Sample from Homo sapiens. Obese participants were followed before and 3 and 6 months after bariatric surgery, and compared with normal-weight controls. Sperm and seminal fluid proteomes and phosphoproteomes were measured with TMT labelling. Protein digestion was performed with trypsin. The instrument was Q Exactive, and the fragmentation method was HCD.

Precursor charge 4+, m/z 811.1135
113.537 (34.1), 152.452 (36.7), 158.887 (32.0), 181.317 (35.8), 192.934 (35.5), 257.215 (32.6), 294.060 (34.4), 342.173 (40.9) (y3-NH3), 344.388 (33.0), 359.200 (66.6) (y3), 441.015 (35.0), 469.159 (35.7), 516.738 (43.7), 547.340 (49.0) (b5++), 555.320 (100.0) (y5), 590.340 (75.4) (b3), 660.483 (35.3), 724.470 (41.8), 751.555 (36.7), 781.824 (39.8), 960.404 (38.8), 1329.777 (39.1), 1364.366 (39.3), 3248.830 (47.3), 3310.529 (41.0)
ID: [TMTpro]-VADAK[TMTpro]GDS[Phospho]ES[Phospho]EEDEDLEVPVPSR [60%]
Observed mass: 3240.425 Da